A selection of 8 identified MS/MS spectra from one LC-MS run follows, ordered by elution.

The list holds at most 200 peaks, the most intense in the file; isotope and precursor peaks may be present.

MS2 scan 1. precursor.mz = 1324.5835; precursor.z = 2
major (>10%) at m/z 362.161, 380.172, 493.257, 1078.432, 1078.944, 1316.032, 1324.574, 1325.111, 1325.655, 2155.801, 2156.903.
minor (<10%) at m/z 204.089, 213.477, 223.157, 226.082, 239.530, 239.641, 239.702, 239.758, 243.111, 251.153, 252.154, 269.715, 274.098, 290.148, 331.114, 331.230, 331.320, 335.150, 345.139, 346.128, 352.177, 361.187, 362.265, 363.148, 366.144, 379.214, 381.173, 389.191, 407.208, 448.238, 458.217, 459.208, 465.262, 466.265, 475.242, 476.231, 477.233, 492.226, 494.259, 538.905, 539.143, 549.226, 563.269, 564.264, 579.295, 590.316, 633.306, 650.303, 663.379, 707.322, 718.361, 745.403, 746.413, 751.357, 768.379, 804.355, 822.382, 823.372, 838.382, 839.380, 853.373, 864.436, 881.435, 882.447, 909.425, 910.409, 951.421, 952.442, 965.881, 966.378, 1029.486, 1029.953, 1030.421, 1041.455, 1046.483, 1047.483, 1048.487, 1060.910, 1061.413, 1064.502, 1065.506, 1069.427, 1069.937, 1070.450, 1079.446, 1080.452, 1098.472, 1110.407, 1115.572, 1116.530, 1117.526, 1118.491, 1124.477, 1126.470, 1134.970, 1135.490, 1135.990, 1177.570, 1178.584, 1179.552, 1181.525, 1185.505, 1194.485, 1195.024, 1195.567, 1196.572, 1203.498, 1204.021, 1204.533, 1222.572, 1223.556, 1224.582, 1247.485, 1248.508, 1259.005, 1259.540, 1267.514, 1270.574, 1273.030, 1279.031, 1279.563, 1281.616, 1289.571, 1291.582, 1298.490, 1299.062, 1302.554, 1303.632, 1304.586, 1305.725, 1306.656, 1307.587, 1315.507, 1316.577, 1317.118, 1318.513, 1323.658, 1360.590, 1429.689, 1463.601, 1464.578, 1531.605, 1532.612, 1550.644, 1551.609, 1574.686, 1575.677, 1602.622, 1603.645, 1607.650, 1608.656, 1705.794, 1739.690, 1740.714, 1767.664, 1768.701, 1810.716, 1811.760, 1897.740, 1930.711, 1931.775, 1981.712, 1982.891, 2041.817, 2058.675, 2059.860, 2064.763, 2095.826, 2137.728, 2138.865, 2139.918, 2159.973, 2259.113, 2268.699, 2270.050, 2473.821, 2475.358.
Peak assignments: {"223.157": "internal HI-CO", "226.082": "b2-NH3", "243.111": "b2", "251.153": "internal HI", "252.154": "internal HI isotope", "290.148": "y2", "352.177": "a3", "361.187": "y3", "362.161": "b3-H2O", "363.148": "b3-NH3", "379.214": "internal QHI", "380.172": "b3", "381.173": "b3 isotope", "465.262": "a4", "466.265": "a4 isotope", "475.242": "b4-H2O", "476.231": "b4-NH3", "477.233": "b4-NH3 isotope", "492.226": "y4", "493.257": "b4", "494.259": "b4 isotope", "563.269": "y5", "590.316": "b5", "650.303": "y6", "718.361": "b6", "751.357": "y7", "804.355": "y15++", "838.382": "y8", "839.380": "y8 isotope", "881.435": "b7", "909.425": "y9", "965.881": "y17++", "966.378": "y17++ isotope", "1041.455": "b8", "1046.483": "y10", "1047.483": "y10 isotope", "1048.487": "y10 2nd isotope", "1069.427": "y19-H2O++", "1069.937": "b19-H2O++", "1078.432": "y19++", "1098.472": "b9", "1117.526": "y11", "1126.470": "y20-NH3++", "1134.970": "y20++", "1135.490": "b20-H2O++", "1135.990": "b20-H2O++ isotope", "1185.505": "b10", "1195.024": "y21-NH3++", "1203.498": "y21++", "1259.005": "y22-NH3++", "1316.032": "precursor-NH3++", "1324.574": "precursor++", "1463.601": "y13", "1531.605": "b12", "1532.612": "b12 isotope", "1550.644": "y14", "1607.650": "y15", "1608.656": "y15 isotope", "1739.690": "b14", "2041.817": "y18-NH3", "2138.865": "b19-H2O", "2139.918": "b19-NH3", "2156.903": "b19"}
Best candidate: NQHIPQYC(cam)GSC(cam)WAHASTSAMADR - 99%
Cleavages seen: 19 of 22
Protein: Cathepsin Z (CTSZ, Q9UBR2)
Location: 82-104
Organism: Homo sapiens
Precursor neutral mass: 2647.152 Da
Order taken from the database: N1-Q2, C11-W12, D22-R23

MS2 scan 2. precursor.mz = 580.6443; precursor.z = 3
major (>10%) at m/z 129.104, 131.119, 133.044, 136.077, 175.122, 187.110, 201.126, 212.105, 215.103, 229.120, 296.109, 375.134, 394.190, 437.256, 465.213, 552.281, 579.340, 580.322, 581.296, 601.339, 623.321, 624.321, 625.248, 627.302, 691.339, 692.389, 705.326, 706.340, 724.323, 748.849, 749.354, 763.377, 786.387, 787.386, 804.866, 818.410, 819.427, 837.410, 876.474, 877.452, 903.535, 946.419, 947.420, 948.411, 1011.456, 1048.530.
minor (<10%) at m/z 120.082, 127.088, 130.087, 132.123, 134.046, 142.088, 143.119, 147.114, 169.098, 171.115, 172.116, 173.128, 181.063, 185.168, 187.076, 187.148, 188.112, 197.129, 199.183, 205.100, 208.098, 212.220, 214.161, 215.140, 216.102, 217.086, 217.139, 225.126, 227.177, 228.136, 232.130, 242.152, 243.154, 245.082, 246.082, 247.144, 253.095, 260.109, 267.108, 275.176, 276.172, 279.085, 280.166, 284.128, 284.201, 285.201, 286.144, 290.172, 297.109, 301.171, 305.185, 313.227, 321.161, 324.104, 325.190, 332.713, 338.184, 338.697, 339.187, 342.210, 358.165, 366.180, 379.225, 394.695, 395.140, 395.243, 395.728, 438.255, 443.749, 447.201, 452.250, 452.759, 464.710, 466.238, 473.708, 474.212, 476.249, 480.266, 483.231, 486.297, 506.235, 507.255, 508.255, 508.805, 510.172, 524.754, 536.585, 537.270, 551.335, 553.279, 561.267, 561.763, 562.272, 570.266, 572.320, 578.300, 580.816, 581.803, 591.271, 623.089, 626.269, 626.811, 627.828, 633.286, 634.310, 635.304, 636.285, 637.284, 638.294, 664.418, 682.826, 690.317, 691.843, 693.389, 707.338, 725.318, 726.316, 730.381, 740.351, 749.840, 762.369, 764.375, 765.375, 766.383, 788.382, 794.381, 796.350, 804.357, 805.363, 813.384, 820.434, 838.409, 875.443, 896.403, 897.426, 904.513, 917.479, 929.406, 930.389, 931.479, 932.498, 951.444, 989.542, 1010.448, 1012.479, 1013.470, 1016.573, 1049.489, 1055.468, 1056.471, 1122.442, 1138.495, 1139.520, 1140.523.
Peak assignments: {"129.104": "y1-H2O", "130.087": "y1-NH3", "133.044": "Imm-C(cam)", "134.046": "Imm-C(cam) isotope", "147.114": "y1", "201.126": "y2-NH3", "290.172": "b5++", "305.185": "y3", "395.243": "b7++", "443.749": "b8-NH3++", "447.201": "y4-H2O", "452.250": "b8++", "465.213": "y4", "466.238": "b4", "508.805": "b9++", "524.754": "y9++", "625.248": "y5", "724.323": "y6", "762.369": "y13-NH3++", "837.410": "y7", "838.409": "y7 isotope", "951.444": "y8"}
Best candidate: KAHEILPNLVC(cam)C(cam)SAK - 90%
Cleavages seen: 10 of 14
Protein: T-complex protein 1 subunit theta (CCT8, P50990)
Location: 138-152
Organism: Homo sapiens
Precursor neutral mass: 1738.911 Da
Order taken from the database: K1-E4, S13-A14

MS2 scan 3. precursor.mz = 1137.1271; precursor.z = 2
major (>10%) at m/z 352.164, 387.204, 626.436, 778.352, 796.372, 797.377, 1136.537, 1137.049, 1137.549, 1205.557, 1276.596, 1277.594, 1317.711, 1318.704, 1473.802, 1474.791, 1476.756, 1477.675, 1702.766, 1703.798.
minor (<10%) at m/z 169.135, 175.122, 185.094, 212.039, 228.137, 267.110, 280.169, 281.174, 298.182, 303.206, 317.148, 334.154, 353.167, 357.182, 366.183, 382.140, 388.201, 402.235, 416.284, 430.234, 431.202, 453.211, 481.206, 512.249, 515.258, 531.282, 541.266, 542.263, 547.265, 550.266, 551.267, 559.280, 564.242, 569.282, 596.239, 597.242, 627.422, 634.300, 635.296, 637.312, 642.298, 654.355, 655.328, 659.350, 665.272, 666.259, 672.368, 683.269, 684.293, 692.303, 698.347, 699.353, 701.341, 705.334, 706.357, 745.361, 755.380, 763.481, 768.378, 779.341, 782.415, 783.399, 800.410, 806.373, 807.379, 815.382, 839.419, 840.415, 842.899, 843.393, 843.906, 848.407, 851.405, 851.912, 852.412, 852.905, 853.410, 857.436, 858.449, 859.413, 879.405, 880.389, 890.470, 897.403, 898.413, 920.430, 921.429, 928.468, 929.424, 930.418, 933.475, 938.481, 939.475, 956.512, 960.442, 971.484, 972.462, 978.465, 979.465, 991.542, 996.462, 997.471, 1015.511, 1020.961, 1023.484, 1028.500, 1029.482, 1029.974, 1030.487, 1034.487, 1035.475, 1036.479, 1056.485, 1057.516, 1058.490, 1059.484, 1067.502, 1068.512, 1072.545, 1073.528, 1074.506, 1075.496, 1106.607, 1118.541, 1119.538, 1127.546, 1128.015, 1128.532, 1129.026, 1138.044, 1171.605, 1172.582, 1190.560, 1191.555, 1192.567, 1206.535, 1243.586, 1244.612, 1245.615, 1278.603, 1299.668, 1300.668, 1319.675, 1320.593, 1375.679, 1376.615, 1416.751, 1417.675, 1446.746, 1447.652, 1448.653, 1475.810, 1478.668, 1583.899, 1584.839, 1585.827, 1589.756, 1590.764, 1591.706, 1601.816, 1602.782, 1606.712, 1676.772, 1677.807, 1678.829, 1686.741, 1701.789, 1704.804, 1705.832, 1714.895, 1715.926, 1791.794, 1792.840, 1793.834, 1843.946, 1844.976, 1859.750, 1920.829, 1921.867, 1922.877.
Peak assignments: {"185.094": "b2-H2O", "303.206": "y3", "317.148": "b3", "357.182": "internal NIE", "366.183": "internal EVH", "402.235": "a4", "416.284": "y4", "430.234": "b4", "481.206": "internal DEVH", "531.282": "a5", "541.266": "b5-H2O", "559.280": "b5", "626.436": "y6", "654.355": "b6-H2O", "655.328": "b6-NH3", "672.368": "b6", "692.303": "internal PNDEVH", "763.481": "y7", "782.415": "b7-H2O", "783.399": "b7-NH3", "800.410": "b7", "839.419": "b8-H2O", "840.415": "b8-NH3", "857.436": "b8", "956.512": "b9", "1317.711": "y12", "1318.704": "y12 isotope", "1473.802": "y14", "1583.899": "y15-H2O", "1584.839": "y15-NH3"}
Best candidate: TTNIELQGVPNDEVHPLLGVK - 90%
Cleavages seen: 11 of 20
Protein: Retinoblastoma-binding protein 5 (RBBP5, Q15291)
Location: 454-474
Organism: Homo sapiens
Precursor neutral mass: 2272.240 Da
Order taken from the database: T1-N3, P10-V14, P16-L17, G19-K21

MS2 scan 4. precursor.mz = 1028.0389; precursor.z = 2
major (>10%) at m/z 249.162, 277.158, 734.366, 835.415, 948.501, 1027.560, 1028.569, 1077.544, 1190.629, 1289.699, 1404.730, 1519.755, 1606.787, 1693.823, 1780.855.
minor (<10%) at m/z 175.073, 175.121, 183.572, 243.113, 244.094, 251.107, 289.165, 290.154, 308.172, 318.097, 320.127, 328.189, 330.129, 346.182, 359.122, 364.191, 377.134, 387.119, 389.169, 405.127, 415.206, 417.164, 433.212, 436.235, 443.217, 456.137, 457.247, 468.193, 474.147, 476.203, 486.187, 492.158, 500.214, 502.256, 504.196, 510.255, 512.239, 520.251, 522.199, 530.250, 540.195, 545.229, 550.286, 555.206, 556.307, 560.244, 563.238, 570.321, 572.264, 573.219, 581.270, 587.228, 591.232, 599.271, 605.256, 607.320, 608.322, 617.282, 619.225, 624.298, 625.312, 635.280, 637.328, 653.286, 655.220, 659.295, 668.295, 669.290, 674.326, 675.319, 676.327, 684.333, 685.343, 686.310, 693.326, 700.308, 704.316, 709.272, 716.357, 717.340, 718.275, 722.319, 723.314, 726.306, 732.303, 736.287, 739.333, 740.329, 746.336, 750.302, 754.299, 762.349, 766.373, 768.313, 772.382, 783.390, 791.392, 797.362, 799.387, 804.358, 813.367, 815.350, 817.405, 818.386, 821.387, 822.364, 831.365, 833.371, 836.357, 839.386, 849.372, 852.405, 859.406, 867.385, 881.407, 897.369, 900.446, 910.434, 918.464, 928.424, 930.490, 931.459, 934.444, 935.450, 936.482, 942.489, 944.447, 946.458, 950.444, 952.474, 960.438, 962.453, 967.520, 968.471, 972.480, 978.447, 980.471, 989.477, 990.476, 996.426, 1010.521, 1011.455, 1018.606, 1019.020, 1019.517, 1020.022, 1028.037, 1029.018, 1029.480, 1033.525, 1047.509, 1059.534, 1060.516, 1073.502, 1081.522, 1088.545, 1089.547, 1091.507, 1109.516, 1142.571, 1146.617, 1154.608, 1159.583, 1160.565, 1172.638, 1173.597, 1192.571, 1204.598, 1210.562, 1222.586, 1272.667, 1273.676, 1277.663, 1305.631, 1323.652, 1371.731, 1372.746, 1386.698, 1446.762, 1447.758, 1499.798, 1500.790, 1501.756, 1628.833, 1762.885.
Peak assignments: {"175.121": "y1", "510.255": "y4", "624.298": "y5", "684.333": "b6", "739.333": "y6", "766.373": "b7-NH3", "852.405": "y7", "967.520": "b9", "989.477": "y8", "990.476": "y8 isotope", "1019.020": "precursor-H2O++", "1019.517": "precursor-NH3++", "1020.022": "precursor-NH3++ isotope", "1028.037": "precursor++", "1088.545": "y9", "1089.547": "y9 isotope", "1142.571": "y10-NH3", "1159.583": "y10", "1272.667": "y11", "1273.676": "y11 isotope", "1371.731": "y12", "1499.798": "y13", "1500.790": "y13 isotope", "1628.833": "y14"}
Best candidate: ALNQEQVIAVHIDNGFMR - 90%
Cleavages seen: 12 of 17
Protein: GMP synthase [glutamine-hydrolyzing] (GMPS, P49915)
Location: 259-276
Organism: Homo sapiens
Precursor neutral mass: 2054.063 Da
Order taken from the database: A1-Q4, G15-M17

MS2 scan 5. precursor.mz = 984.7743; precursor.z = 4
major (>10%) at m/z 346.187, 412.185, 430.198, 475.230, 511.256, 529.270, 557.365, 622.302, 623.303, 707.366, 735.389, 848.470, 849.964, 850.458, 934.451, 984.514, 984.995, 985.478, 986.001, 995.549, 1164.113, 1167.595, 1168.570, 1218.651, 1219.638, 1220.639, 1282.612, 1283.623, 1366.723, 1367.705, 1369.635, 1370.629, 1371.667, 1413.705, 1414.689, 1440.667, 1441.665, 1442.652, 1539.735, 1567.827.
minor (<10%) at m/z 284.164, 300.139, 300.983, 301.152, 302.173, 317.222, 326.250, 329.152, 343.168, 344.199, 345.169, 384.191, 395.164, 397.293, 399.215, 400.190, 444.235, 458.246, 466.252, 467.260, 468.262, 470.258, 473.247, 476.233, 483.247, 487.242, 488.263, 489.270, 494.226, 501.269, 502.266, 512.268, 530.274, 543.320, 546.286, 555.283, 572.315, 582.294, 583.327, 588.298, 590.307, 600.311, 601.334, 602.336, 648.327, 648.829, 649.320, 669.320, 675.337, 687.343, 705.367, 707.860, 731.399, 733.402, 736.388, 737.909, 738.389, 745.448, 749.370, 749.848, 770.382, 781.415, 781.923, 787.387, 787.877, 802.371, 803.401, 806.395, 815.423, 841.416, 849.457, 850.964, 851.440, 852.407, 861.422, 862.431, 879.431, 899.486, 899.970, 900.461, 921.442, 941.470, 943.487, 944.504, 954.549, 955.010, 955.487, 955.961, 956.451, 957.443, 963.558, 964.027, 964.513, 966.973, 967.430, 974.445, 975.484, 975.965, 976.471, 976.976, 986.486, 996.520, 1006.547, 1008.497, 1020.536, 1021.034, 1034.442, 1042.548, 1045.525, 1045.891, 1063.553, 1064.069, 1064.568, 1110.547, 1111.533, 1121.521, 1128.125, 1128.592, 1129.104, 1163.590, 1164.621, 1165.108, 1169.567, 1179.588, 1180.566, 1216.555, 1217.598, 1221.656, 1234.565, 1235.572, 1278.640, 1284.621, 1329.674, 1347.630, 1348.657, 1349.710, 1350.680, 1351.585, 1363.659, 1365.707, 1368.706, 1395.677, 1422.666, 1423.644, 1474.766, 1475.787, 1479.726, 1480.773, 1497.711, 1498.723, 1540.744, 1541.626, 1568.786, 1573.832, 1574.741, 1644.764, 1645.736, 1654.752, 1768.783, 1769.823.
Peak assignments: {"300.139": "b3", "317.222": "y3", "399.215": "y8-H2O++", "543.320": "y5", "546.286": "b5", "590.307": "y11++", "649.320": "b11++", "737.909": "y14++", "749.370": "b13++", "781.415": "y15++", "781.923": "y15++ isotope", "803.401": "b7", "815.423": "y8", "841.416": "b15++", "849.964": "y16++", "899.486": "y17++", "900.461": "b8", "943.487": "y9", "955.010": "y18-NH3++", "1042.548": "y10", "1063.553": "y20++", "1110.547": "b20-H2O++", "1163.590": "y22++", "1179.588": "b21-NH3++", "1329.674": "b24++", "1350.680": "b12-H2O", "1479.726": "b13-H2O", "1497.711": "b13", "1498.723": "b13 isotope"}
Best candidate: AMPVFEKPFYSAEIAESIQVHSPVVHVQANSPEGLK - 90%
Cleavages seen: 20 of 35
Protein: Protocadherin Fat 1 (FAT1, Q14517)
Location: 2178-2213
Organism: Homo sapiens
Precursor neutral mass: 3935.068 Da
Order taken from the database: A1-P3, V4-F5, E6-K7, F9-S11, A12-E13, S17-Q19, P23-V24, A29-S31, P32-E33, G34-K36
Probably mixed in: SLGGDVASDGDFLIFEGNR/2 at m/z 984.99, with y3 346.187, y4 475.230, y7 848.470, b13 1234.565, y11 1282.612, y12 1369.635

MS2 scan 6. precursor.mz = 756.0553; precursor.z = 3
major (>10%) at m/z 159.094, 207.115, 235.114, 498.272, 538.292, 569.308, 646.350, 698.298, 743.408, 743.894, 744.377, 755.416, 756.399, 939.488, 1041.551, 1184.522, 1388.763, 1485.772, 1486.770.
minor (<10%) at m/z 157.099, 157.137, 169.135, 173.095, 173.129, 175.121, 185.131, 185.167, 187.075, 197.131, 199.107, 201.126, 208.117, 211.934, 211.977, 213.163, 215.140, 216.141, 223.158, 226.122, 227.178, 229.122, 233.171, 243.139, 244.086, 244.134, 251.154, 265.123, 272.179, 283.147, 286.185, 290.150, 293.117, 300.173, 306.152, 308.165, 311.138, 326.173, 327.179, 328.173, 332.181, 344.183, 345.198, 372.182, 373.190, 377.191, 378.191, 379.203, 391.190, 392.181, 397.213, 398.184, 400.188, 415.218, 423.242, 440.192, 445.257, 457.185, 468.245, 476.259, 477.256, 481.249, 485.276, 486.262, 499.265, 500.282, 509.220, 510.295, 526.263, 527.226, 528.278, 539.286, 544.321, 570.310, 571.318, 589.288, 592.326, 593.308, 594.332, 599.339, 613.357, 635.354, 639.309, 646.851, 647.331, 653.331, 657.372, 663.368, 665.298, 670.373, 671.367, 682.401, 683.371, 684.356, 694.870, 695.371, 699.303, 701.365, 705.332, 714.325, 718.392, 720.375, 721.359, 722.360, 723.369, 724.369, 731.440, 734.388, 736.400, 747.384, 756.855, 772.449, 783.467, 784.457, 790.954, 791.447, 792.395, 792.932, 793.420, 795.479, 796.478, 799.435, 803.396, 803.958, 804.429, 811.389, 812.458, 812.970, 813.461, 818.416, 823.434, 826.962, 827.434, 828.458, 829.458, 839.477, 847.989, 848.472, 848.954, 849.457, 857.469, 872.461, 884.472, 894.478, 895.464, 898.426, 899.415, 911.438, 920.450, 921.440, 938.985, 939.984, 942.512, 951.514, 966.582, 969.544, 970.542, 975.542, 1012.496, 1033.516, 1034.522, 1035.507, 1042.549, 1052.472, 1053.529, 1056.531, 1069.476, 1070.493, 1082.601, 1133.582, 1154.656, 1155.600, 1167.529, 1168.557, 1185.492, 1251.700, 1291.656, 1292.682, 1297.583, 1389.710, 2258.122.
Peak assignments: {"159.094": "Imm-W", "175.121": "y1", "423.242": "y3", "485.276": "b8++", "599.339": "b10++", "670.373": "b6", "698.298": "y5", "699.303": "y5 isotope", "783.467": "b7", "811.389": "y6", "898.426": "y7", "969.544": "b8", "970.542": "b8 isotope", "1052.472": "y9-NH3", "1069.476": "y9", "1184.522": "y10", "1297.583": "y11"}
Best candidate: GLKLEELWLDGNSLC(cam)DTFR - 90%
Cleavages seen: 10 of 18
Protein: Nuclear RNA export factor 1 (NXF1, Q9UBU9)
Location: 314-332
Organism: Homo sapiens
Precursor neutral mass: 2265.144 Da
Order taken from the database: G1-E6, G11-N12, C15-D16, T17-F18
Probably mixed in: GVSFYEVPPHLFAVADTVYR/3 at m/z 756.40, with b2 157.099, b3 244.134, y5 653.331, y6 724.369, y7 823.434, y8 894.478, y9 1041.551

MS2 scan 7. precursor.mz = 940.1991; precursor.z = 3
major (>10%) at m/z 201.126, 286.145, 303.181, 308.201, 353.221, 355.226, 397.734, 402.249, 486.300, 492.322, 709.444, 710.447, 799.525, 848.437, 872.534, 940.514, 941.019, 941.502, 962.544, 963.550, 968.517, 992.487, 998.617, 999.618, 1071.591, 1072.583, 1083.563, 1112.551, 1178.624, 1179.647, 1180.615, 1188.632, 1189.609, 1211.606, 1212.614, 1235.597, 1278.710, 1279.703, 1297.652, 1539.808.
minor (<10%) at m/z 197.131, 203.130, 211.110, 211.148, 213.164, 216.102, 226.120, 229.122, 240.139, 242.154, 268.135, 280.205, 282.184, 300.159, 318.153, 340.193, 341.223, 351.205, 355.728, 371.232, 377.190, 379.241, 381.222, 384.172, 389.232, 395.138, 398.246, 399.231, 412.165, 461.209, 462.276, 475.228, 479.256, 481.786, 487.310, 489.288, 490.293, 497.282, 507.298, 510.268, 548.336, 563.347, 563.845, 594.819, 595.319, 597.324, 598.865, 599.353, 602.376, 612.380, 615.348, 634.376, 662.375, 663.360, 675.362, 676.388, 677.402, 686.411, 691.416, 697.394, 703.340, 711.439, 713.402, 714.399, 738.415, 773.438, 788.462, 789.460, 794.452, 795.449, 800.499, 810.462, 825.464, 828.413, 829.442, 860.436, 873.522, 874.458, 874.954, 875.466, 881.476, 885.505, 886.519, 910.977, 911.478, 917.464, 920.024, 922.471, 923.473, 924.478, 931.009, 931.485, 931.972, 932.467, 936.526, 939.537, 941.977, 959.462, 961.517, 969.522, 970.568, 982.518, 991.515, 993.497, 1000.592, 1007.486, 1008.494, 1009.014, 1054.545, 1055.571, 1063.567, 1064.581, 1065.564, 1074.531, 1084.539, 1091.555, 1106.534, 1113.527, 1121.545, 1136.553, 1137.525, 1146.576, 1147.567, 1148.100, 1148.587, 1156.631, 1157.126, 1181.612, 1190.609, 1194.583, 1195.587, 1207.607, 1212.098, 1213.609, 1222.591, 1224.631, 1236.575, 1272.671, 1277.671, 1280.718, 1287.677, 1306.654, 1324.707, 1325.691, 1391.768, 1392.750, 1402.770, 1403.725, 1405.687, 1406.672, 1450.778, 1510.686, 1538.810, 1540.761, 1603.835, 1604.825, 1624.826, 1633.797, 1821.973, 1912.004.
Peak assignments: {"282.184": "internal PAL", "303.181": "y2", "308.201": "internal PPL", "341.223": "internal LVQ", "355.226": "y6++", "355.728": "y6++ isotope", "377.190": "b4-NH3", "379.241": "internal APPL", "402.249": "y3", "489.288": "b5-H2O", "490.293": "b5-H2O isotope", "492.322": "internal PPALI", "507.298": "b5", "612.380": "y5", "709.444": "y6", "710.447": "y6 isotope", "881.476": "y8", "885.505": "b9", "910.977": "y17++", "911.478": "y17++ isotope", "968.517": "y9", "969.522": "y9 isotope", "998.617": "b10", "999.618": "b10 isotope", "1065.564": "y10-H2O", "1083.563": "y10", "1156.631": "y22++", "1157.126": "y22++ isotope", "1194.583": "y11-NH3", "1195.587": "y11-NH3 isotope", "1211.606": "y11", "1324.707": "y12", "1539.808": "y14"}
Best candidate: QAPPLPPALIPALSQLQDSGDPPLVQR - 90%
Cleavages seen: 13 of 26
Protein: Rho guanine nucleotide exchange factor 40 (ARHGEF40, Q8TER5)
Location: 596-622
Organism: Homo sapiens
Precursor neutral mass: 2817.575 Da
Order taken from the database: Q1-L5, P6-L9, P11-L13, S14-Q15, G20-D21, P23-L24, Q26-R27

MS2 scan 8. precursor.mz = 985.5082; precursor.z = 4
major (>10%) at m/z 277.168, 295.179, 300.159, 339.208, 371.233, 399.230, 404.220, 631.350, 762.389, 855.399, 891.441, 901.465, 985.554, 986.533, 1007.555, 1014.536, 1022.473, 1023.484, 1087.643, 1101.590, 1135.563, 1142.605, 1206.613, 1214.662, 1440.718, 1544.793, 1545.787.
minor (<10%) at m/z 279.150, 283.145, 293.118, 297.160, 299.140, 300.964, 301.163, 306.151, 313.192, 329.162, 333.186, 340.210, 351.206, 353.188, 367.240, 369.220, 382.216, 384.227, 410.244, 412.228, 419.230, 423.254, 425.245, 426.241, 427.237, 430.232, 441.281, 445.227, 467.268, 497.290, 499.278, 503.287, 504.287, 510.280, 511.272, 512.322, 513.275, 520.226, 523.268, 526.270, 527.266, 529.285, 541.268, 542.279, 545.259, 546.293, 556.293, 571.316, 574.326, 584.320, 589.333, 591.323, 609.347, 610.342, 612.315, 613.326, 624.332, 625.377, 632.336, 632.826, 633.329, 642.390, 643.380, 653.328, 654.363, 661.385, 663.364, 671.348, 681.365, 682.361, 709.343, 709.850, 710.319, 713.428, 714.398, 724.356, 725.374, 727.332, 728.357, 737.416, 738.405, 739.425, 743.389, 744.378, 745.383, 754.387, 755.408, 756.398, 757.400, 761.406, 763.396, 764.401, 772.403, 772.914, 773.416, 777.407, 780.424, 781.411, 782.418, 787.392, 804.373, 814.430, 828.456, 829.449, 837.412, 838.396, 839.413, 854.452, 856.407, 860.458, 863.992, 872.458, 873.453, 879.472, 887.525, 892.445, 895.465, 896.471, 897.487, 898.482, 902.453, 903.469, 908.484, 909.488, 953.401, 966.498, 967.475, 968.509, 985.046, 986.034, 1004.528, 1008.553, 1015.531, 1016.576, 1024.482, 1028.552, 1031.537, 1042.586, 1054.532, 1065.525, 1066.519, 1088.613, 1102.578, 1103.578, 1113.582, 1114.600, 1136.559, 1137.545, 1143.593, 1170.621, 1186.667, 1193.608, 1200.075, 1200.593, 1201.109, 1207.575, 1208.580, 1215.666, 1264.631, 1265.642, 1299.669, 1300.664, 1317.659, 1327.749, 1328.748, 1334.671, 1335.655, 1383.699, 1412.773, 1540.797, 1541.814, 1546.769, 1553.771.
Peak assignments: {"279.150": "y6-NH3++", "283.145": "internal PGQ", "299.140": "internal PSN", "300.159": "b3", "301.163": "b3 isotope", "313.192": "internal LQA", "333.186": "y3", "339.208": "internal LQP", "340.210": "internal LQP isotope", "371.233": "a4", "399.230": "b4", "404.220": "y4", "410.244": "internal PLQA", "425.245": "internal IDVP", "426.241": "internal LQPS", "467.268": "internal QPLQ", "503.287": "y5", "504.287": "y5 isotope", "541.268": "internal PSNLE", "574.326": "y6", "613.326": "y7-H2O", "631.350": "y7", "663.364": "b7-H2O", "681.365": "b7", "724.356": "y14++", "744.378": "y8-H2O", "745.383": "y8-H2O isotope", "762.389": "y8", "763.396": "y8 isotope", "764.401": "y8 2nd isotope", "772.914": "y15++", "773.416": "y15++ isotope", "780.424": "b8", "891.441": "y9", "892.445": "y9 isotope", "908.484": "b9", "909.488": "b9 isotope", "1007.555": "b10", "1008.553": "b10 isotope", "1022.473": "y10", "1023.484": "y10 isotope", "1024.482": "y10 2nd isotope", "1135.563": "y11", "1136.559": "y11 isotope", "1170.621": "b11", "1200.075": "y23++", "1206.613": "y12", "1299.669": "b12", "1300.664": "b12 isotope", "1334.671": "y13", "1412.773": "b13", "1540.797": "b14", "1541.814": "b14 isotope", "1544.793": "y15", "1545.787": "y15 isotope"}
Best candidate: AIDVPGQVQVYELQPSNLEADQPLQAIMEMGAVAADK - 99%
Cleavages seen: 23 of 36
Protein: BAG family molecular chaperone regulator 3 (BAG3, O95817)
Location: 498-534
Organism: Homo sapiens
Precursor neutral mass: 3938.004 Da
Order taken from the database: A1-D3, P5-Q7, P15-Q22, A35-K37

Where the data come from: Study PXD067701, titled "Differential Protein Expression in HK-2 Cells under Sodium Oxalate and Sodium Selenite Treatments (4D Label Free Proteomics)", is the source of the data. The biological source of the sample is Homo sapiens. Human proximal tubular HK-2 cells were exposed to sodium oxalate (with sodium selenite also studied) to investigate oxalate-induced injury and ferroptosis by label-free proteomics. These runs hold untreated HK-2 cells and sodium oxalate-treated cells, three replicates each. Sample conditions: strain: HK-2; material: cells. The protein sample was treated with trypsin for digestion. Acquisition: HCD on Q Exactive.